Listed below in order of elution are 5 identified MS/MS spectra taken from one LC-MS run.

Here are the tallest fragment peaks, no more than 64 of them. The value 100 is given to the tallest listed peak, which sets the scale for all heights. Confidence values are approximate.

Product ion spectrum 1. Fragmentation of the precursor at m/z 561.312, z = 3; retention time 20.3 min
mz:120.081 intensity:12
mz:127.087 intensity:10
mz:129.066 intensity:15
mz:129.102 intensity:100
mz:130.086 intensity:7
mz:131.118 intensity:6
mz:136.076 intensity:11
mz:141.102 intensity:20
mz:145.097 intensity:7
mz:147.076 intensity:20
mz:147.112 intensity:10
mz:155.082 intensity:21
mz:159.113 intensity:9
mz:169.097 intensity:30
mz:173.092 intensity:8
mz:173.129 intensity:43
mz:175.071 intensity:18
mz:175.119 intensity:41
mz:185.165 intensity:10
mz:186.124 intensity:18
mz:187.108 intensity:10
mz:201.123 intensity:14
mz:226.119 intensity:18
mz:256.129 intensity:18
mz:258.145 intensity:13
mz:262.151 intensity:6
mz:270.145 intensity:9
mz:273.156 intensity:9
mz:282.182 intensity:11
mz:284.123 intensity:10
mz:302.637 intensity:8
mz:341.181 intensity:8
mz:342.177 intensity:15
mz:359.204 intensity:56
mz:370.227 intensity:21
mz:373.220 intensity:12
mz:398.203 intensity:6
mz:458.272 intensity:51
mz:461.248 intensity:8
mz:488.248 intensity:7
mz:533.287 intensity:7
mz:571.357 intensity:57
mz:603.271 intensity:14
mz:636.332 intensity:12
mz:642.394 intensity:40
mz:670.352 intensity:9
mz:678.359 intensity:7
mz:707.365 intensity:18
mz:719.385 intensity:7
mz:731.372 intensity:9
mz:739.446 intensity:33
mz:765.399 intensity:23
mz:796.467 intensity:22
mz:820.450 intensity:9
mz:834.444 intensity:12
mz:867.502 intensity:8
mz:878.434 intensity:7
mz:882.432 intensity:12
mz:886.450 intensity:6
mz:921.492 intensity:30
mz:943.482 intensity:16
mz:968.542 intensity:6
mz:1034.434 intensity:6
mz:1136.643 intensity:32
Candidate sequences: {"SSVSGKPATAGPAIVPSR": 0.99}
Annotation:
mz:120.081 intensity:12 ion:unknown
mz:127.087 intensity:10 ion:internal GP-CO
mz:129.066 intensity:15 ion:internal AG
mz:129.102 intensity:100 ion:unknown
mz:130.086 intensity:7 ion:unknown
mz:131.118 intensity:6 ion:unknown
mz:136.076 intensity:11 ion:unknown
mz:141.102 intensity:20 ion:internal PA-CO
mz:145.097 intensity:7 ion:internal AT-CO
mz:147.076 intensity:20 ion:a2
mz:147.112 intensity:10 ion:unknown
mz:155.082 intensity:21 ion:internal GP
mz:159.113 intensity:9 ion:internal SV-CO
mz:169.097 intensity:30 ion:internal PA
mz:173.092 intensity:8 ion:internal AT
mz:173.129 intensity:43 ion:unknown
mz:175.071 intensity:18 ion:b2
mz:175.119 intensity:41 ion:y1
mz:185.165 intensity:10 ion:unknown
mz:186.124 intensity:18 ion:internal GK
mz:187.108 intensity:10 ion:internal SV
mz:201.123 intensity:14 ion:unknown
mz:226.119 intensity:18 ion:internal AGP
mz:256.129 intensity:18 ion:b3-H2O
mz:258.145 intensity:13 ion:unknown
mz:262.151 intensity:6 ion:y2
mz:270.145 intensity:9 ion:internal PAT
mz:273.156 intensity:9 ion:internal SGK
mz:282.182 intensity:11 ion:internal PAI
mz:284.123 intensity:10 ion:unknown
mz:302.637 intensity:8 ion:unknown
mz:341.181 intensity:8 ion:internal PATA
mz:342.177 intensity:15 ion:y3-NH3
mz:359.204 intensity:56 ion:y3
mz:370.227 intensity:21 ion:y7++
mz:373.220 intensity:12 ion:unknown
mz:398.203 intensity:6 ion:internal PATAG
mz:458.272 intensity:51 ion:y4
mz:461.248 intensity:8 ion:unknown
mz:488.248 intensity:7 ion:unknown
mz:533.287 intensity:7 ion:unknown
mz:571.357 intensity:57 ion:y5
mz:603.271 intensity:14 ion:unknown
mz:636.332 intensity:12 ion:unknown
mz:642.394 intensity:40 ion:y6
mz:670.352 intensity:9 ion:unknown
mz:678.359 intensity:7 ion:unknown
mz:707.365 intensity:18 ion:unknown
mz:719.385 intensity:7 ion:unknown
mz:731.372 intensity:9 ion:unknown
mz:739.446 intensity:33 ion:y7
mz:765.399 intensity:23 ion:unknown
mz:796.467 intensity:22 ion:y8
mz:820.450 intensity:9 ion:unknown
mz:834.444 intensity:12 ion:unknown
mz:867.502 intensity:8 ion:y9
mz:878.434 intensity:7 ion:unknown
mz:882.432 intensity:12 ion:unknown
mz:886.450 intensity:6 ion:unknown
mz:921.492 intensity:30 ion:unknown
mz:943.482 intensity:16 ion:b11
mz:968.542 intensity:6 ion:unknown
mz:1034.434 intensity:6 ion:unknown
mz:1136.643 intensity:32 ion:y12

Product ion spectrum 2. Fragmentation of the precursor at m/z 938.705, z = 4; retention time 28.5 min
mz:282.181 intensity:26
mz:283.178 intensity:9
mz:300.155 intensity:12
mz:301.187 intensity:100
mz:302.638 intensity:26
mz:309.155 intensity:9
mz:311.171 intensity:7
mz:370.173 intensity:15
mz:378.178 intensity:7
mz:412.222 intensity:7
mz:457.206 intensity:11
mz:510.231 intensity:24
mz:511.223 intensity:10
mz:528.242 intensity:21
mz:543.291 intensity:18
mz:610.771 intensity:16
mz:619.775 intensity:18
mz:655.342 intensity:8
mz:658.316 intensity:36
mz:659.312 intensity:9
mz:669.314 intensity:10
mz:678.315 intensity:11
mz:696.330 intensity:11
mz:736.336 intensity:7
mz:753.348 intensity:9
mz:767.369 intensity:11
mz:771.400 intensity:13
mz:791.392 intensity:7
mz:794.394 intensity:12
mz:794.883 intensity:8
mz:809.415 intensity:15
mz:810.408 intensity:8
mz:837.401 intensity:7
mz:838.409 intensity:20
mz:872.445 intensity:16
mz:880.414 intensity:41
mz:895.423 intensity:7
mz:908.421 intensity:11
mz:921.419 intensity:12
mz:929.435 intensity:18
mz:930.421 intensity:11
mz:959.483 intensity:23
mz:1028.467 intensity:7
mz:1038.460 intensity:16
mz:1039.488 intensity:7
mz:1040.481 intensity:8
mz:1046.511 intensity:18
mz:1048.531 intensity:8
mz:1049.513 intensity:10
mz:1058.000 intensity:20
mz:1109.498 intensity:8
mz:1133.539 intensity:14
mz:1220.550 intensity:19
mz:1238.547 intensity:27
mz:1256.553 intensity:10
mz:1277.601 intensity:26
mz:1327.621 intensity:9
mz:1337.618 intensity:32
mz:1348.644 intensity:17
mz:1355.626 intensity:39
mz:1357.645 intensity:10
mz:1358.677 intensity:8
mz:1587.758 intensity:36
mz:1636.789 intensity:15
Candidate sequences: {"VEAPAMHTASSSSVPAIPASNSAPAAAGSSSSTIDNQPGK via the M+1 peak": 0.90}
Annotation:
mz:282.181 intensity:26 ion:internal PAI
mz:283.178 intensity:9 ion:y3-H2O
mz:300.155 intensity:12 ion:b3
mz:301.187 intensity:100 ion:y3
mz:302.638 intensity:26 ion:unknown
mz:309.155 intensity:9 ion:unknown
mz:311.171 intensity:7 ion:internal APAA
mz:370.173 intensity:15 ion:internal PASN
mz:378.178 intensity:7 ion:unknown
mz:412.222 intensity:7 ion:y4-NH3
mz:457.206 intensity:11 ion:internal PASNS
mz:510.231 intensity:24 ion:unknown
mz:511.223 intensity:10 ion:unknown
mz:528.242 intensity:21 ion:internal PASNSA
mz:543.291 intensity:18 ion:y5
mz:610.771 intensity:16 ion:unknown
mz:619.775 intensity:18 ion:b13-H2O++
mz:655.342 intensity:8 ion:unknown
mz:658.316 intensity:36 ion:y6
mz:659.312 intensity:9 ion:unknown
mz:669.314 intensity:10 ion:b14-H2O++
mz:678.315 intensity:11 ion:b14++
mz:696.330 intensity:11 ion:unknown
mz:736.336 intensity:7 ion:b7
mz:753.348 intensity:9 ion:b16-H2O++
mz:767.369 intensity:11 ion:unknown
mz:771.400 intensity:13 ion:y7
mz:791.392 intensity:7 ion:unknown
mz:794.394 intensity:12 ion:y17++
mz:794.883 intensity:8 ion:unknown
mz:809.415 intensity:15 ion:unknown
mz:810.408 intensity:8 ion:unknown
mz:837.401 intensity:7 ion:b8
mz:838.409 intensity:20 ion:b8 iso1
mz:872.445 intensity:16 ion:y8
mz:880.414 intensity:41 ion:unknown
mz:895.423 intensity:7 ion:unknown
mz:908.421 intensity:11 ion:b9
mz:921.419 intensity:12 ion:y20-H2O++
mz:929.435 intensity:18 ion:unknown
mz:930.421 intensity:11 ion:unknown
mz:959.483 intensity:23 ion:y9
mz:1028.467 intensity:7 ion:unknown
mz:1038.460 intensity:16 ion:unknown
mz:1039.488 intensity:7 ion:unknown
mz:1040.481 intensity:8 ion:unknown
mz:1046.511 intensity:18 ion:y10
mz:1048.531 intensity:8 ion:unknown
mz:1049.513 intensity:10 ion:unknown
mz:1058.000 intensity:20 ion:y23++
mz:1109.498 intensity:8 ion:unknown
mz:1133.539 intensity:14 ion:y11
mz:1220.550 intensity:19 ion:unknown
mz:1238.547 intensity:27 ion:b13-H2O
mz:1256.553 intensity:10 ion:b13
mz:1277.601 intensity:26 ion:y13
mz:1327.621 intensity:9 ion:unknown
mz:1337.618 intensity:32 ion:b14-H2O
mz:1348.644 intensity:17 ion:y14
mz:1355.626 intensity:39 ion:b14
mz:1357.645 intensity:10 ion:unknown
mz:1358.677 intensity:8 ion:unknown
mz:1587.758 intensity:36 ion:y17
mz:1636.789 intensity:15 ion:b17

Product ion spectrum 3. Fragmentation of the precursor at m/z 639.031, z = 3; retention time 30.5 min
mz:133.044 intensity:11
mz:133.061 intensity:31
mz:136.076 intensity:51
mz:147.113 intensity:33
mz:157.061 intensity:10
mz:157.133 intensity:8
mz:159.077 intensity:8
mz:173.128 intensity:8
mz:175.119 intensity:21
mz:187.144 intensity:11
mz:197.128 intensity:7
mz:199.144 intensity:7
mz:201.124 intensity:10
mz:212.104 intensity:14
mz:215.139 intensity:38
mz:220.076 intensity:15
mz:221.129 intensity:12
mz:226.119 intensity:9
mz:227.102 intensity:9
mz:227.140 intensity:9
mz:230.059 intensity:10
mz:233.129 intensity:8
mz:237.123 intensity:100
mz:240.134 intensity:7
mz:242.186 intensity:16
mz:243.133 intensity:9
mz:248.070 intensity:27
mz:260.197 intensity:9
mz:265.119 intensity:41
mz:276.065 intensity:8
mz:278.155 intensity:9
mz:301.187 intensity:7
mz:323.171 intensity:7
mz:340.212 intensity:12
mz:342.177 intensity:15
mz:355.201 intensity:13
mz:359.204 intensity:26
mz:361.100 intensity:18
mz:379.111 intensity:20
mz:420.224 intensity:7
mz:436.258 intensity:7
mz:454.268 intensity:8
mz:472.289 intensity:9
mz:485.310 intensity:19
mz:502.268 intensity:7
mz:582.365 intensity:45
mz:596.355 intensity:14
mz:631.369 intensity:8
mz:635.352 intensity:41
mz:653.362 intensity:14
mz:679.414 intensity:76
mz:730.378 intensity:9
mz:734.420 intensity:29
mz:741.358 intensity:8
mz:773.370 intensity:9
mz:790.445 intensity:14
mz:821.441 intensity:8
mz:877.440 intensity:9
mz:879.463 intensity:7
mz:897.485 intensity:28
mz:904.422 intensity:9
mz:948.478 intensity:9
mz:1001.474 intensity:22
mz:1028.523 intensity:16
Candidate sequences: {"TYLKFPEKVEPPPQLK via the M+1 peak": 0.99}
Annotation:
mz:133.044 intensity:11 ion:unknown
mz:133.061 intensity:31 ion:unknown
mz:136.076 intensity:51 ion:imm(Y)
mz:147.113 intensity:33 ion:y1
mz:157.061 intensity:10 ion:unknown
mz:157.133 intensity:8 ion:unknown
mz:159.077 intensity:8 ion:unknown
mz:173.128 intensity:8 ion:unknown
mz:175.119 intensity:21 ion:unknown
mz:187.144 intensity:11 ion:unknown
mz:197.128 intensity:7 ion:unknown
mz:199.144 intensity:7 ion:unknown
mz:201.124 intensity:10 ion:unknown
mz:212.104 intensity:14 ion:unknown
mz:215.139 intensity:38 ion:unknown
mz:220.076 intensity:15 ion:unknown
mz:221.129 intensity:12 ion:unknown
mz:226.119 intensity:9 ion:internal PQ
mz:227.102 intensity:9 ion:internal PE
mz:227.140 intensity:9 ion:unknown
mz:230.059 intensity:10 ion:unknown
mz:233.129 intensity:8 ion:unknown
mz:237.123 intensity:100 ion:a2
mz:240.134 intensity:7 ion:unknown
mz:242.186 intensity:16 ion:y2-H2O
mz:243.133 intensity:9 ion:unknown
mz:248.070 intensity:27 ion:unknown
mz:260.197 intensity:9 ion:y2
mz:265.119 intensity:41 ion:b2
mz:276.065 intensity:8 ion:unknown
mz:278.155 intensity:9 ion:unknown
mz:301.187 intensity:7 ion:unknown
mz:323.171 intensity:7 ion:internal PPQ
mz:340.212 intensity:12 ion:y6++
mz:342.177 intensity:15 ion:unknown
mz:355.201 intensity:13 ion:internal PEK
mz:359.204 intensity:26 ion:unknown
mz:361.100 intensity:18 ion:unknown
mz:379.111 intensity:20 ion:unknown
mz:420.224 intensity:7 ion:internal PPPQ
mz:436.258 intensity:7 ion:internal PPQL
mz:454.268 intensity:8 ion:y8++
mz:472.289 intensity:9 ion:unknown
mz:485.310 intensity:19 ion:y4
mz:502.268 intensity:7 ion:internal KFPE
mz:582.365 intensity:45 ion:y5
mz:596.355 intensity:14 ion:unknown
mz:631.369 intensity:8 ion:unknown
mz:635.352 intensity:41 ion:b5-H2O
mz:653.362 intensity:14 ion:b5
mz:679.414 intensity:76 ion:y6
mz:730.378 intensity:9 ion:unknown
mz:734.420 intensity:29 ion:unknown
mz:741.358 intensity:8 ion:unknown
mz:773.370 intensity:9 ion:unknown
mz:790.445 intensity:14 ion:y7-H2O
mz:821.441 intensity:8 ion:unknown
mz:877.440 intensity:9 ion:unknown
mz:879.463 intensity:7 ion:b7
mz:897.485 intensity:28 ion:unknown
mz:904.422 intensity:9 ion:unknown
mz:948.478 intensity:9 ion:unknown
mz:1001.474 intensity:22 ion:unknown
mz:1028.523 intensity:16 ion:unknown

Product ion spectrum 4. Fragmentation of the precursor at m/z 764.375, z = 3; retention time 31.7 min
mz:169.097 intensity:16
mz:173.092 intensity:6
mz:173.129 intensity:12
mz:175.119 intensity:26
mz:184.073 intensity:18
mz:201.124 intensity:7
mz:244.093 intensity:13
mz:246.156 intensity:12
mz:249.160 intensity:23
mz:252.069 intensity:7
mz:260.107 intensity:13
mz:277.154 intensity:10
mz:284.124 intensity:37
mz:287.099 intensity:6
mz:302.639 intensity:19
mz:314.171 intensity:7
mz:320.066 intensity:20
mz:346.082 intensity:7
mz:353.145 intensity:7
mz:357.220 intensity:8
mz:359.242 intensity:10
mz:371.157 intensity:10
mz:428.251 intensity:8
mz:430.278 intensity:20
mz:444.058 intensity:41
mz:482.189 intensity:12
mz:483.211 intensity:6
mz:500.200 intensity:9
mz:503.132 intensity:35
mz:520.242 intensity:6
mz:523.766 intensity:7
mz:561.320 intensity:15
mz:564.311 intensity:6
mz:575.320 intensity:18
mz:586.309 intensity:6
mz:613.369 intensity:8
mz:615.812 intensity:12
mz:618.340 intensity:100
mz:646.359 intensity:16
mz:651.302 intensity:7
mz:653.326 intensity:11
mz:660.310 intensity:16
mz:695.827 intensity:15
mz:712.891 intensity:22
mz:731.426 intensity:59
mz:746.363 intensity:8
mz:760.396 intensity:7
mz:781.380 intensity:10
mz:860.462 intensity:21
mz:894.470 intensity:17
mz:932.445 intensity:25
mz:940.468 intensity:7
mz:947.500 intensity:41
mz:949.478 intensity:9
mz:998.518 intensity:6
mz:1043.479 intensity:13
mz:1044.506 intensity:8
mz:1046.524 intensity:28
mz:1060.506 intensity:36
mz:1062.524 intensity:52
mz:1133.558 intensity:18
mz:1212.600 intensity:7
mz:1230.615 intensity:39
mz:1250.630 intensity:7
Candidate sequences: {"KVEAFANGDQPADSELGMAIAR via the M+1 peak": 0.99}
Annotation:
mz:169.097 intensity:16 ion:internal PA
mz:173.092 intensity:6 ion:unknown
mz:173.129 intensity:12 ion:unknown
mz:175.119 intensity:26 ion:y1
mz:184.073 intensity:18 ion:unknown
mz:201.124 intensity:7 ion:unknown
mz:244.093 intensity:13 ion:internal DQ
mz:246.156 intensity:12 ion:y2
mz:249.160 intensity:23 ion:unknown
mz:252.069 intensity:7 ion:unknown
mz:260.107 intensity:13 ion:internal GMA
mz:277.154 intensity:10 ion:unknown
mz:284.124 intensity:37 ion:internal PAD
mz:287.099 intensity:6 ion:internal NGD
mz:302.639 intensity:19 ion:unknown
mz:314.171 intensity:7 ion:unknown
mz:320.066 intensity:20 ion:unknown
mz:346.082 intensity:7 ion:unknown
mz:353.145 intensity:7 ion:unknown
mz:357.220 intensity:8 ion:unknown
mz:359.242 intensity:10 ion:y3
mz:371.157 intensity:10 ion:internal PADS
mz:428.251 intensity:8 ion:b4
mz:430.278 intensity:20 ion:y4
mz:444.058 intensity:41 ion:unknown
mz:482.189 intensity:12 ion:unknown
mz:483.211 intensity:6 ion:unknown
mz:500.200 intensity:9 ion:internal PADSE
mz:503.132 intensity:35 ion:unknown
mz:520.242 intensity:6 ion:unknown
mz:523.766 intensity:7 ion:unknown
mz:561.320 intensity:15 ion:y5
mz:564.311 intensity:6 ion:unknown
mz:575.320 intensity:18 ion:b5
mz:586.309 intensity:6 ion:unknown
mz:613.369 intensity:8 ion:unknown
mz:615.812 intensity:12 ion:y12++
mz:618.340 intensity:100 ion:y6
mz:646.359 intensity:16 ion:b6
mz:651.302 intensity:7 ion:unknown
mz:653.326 intensity:11 ion:unknown
mz:660.310 intensity:16 ion:unknown
mz:695.827 intensity:15 ion:unknown
mz:712.891 intensity:22 ion:unknown
mz:731.426 intensity:59 ion:y7
mz:746.363 intensity:8 ion:unknown
mz:760.396 intensity:7 ion:b7
mz:781.380 intensity:10 ion:unknown
mz:860.462 intensity:21 ion:y8
mz:894.470 intensity:17 ion:unknown
mz:932.445 intensity:25 ion:b9
mz:940.468 intensity:7 ion:unknown
mz:947.500 intensity:41 ion:y9
mz:949.478 intensity:9 ion:unknown
mz:998.518 intensity:6 ion:unknown
mz:1043.479 intensity:13 ion:b10-NH3
mz:1044.506 intensity:8 ion:y10-H2O
mz:1046.524 intensity:28 ion:unknown
mz:1060.506 intensity:36 ion:b10
mz:1062.524 intensity:52 ion:y10
mz:1133.558 intensity:18 ion:y11
mz:1212.600 intensity:7 ion:y12-H2O
mz:1230.615 intensity:39 ion:y12
mz:1250.630 intensity:7 ion:unknown

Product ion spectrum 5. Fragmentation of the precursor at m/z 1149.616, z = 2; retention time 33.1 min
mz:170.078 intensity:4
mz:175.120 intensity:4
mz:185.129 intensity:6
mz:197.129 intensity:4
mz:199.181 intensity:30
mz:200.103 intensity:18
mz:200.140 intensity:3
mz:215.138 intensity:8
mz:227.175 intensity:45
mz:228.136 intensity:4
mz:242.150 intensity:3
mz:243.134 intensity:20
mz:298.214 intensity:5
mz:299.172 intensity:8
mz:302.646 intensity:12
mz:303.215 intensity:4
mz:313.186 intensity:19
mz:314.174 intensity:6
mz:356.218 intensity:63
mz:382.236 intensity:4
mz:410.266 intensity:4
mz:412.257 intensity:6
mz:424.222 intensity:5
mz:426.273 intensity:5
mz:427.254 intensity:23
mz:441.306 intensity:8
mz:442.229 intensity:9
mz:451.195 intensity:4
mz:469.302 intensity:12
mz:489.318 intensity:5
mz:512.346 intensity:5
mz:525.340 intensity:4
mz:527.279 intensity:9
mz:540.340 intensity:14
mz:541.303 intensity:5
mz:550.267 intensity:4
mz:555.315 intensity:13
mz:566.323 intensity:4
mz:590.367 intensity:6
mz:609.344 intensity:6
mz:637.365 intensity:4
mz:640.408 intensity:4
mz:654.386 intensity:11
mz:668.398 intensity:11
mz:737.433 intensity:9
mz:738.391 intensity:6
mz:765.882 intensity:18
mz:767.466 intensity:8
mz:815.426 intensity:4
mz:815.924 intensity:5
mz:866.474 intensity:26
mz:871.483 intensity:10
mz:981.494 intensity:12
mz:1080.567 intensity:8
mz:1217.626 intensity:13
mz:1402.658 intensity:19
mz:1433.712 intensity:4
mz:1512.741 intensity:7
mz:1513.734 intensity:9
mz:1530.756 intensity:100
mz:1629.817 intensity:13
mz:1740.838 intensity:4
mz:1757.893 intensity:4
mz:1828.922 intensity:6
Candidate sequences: {"LLEIAQVPSEHVDEFTSVRK via the M+1 peak": 0.99}
Annotation:
mz:170.078 intensity:4 ion:unknown
mz:175.120 intensity:4 ion:unknown
mz:185.129 intensity:6 ion:internal IA
mz:197.129 intensity:4 ion:internal VP
mz:199.181 intensity:30 ion:a2
mz:200.103 intensity:18 ion:internal AQ
mz:200.140 intensity:3 ion:internal QV-CO
mz:215.138 intensity:8 ion:internal LE-CO
mz:227.175 intensity:45 ion:b2
mz:228.136 intensity:4 ion:internal QV
mz:242.150 intensity:3 ion:unknown
mz:243.134 intensity:20 ion:internal LE
mz:298.214 intensity:5 ion:unknown
mz:299.172 intensity:8 ion:internal AQV
mz:302.646 intensity:12 ion:unknown
mz:303.215 intensity:4 ion:y2
mz:313.186 intensity:19 ion:internal IAQ
mz:314.174 intensity:6 ion:internal EIA
mz:356.218 intensity:63 ion:b3
mz:382.236 intensity:4 ion:unknown
mz:410.266 intensity:4 ion:unknown
mz:412.257 intensity:6 ion:internal IAQV
mz:424.222 intensity:5 ion:unknown
mz:426.273 intensity:5 ion:unknown
mz:427.254 intensity:23 ion:internal LEIA
mz:441.306 intensity:8 ion:a4
mz:442.229 intensity:9 ion:internal EIAQ
mz:451.195 intensity:4 ion:internal PSEH
mz:469.302 intensity:12 ion:b4
mz:489.318 intensity:5 ion:y4
mz:512.346 intensity:5 ion:a5
mz:525.340 intensity:4 ion:unknown
mz:527.279 intensity:9 ion:unknown
mz:540.340 intensity:14 ion:b5
mz:541.303 intensity:5 ion:unknown
mz:550.267 intensity:4 ion:unknown
mz:555.315 intensity:13 ion:unknown
mz:566.323 intensity:4 ion:unknown
mz:590.367 intensity:6 ion:y5
mz:609.344 intensity:6 ion:unknown
mz:637.365 intensity:4 ion:unknown
mz:640.408 intensity:4 ion:a6
mz:654.386 intensity:11 ion:unknown
mz:668.398 intensity:11 ion:b6
mz:737.433 intensity:9 ion:y6
mz:738.391 intensity:6 ion:unknown
mz:765.882 intensity:18 ion:y13++
mz:767.466 intensity:8 ion:b7
mz:815.426 intensity:4 ion:y14++
mz:815.924 intensity:5 ion:y14++ iso1
mz:866.474 intensity:26 ion:y7
mz:871.483 intensity:10 ion:unknown
mz:981.494 intensity:12 ion:y8
mz:1080.567 intensity:8 ion:y9
mz:1217.626 intensity:13 ion:y10
mz:1402.658 intensity:19 ion:unknown
mz:1433.712 intensity:4 ion:y12
mz:1512.741 intensity:7 ion:y13-H2O
mz:1513.734 intensity:9 ion:y13-NH3
mz:1530.756 intensity:100 ion:y13
mz:1629.817 intensity:13 ion:y14
mz:1740.838 intensity:4 ion:y15-NH3
mz:1757.893 intensity:4 ion:y15
mz:1828.922 intensity:6 ion:y16

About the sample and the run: Origin (species): Echinococcus multilocularis. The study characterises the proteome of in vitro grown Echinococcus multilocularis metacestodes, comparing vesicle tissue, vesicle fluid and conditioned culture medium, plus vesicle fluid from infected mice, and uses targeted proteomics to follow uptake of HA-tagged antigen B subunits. Sample details: material: metacestode vesicle tissue; method: nanoLC C18, Q Exactive, data-dependent label-free. Proteins were subjected to digestion with trypsin. The fragmentation method was HCD.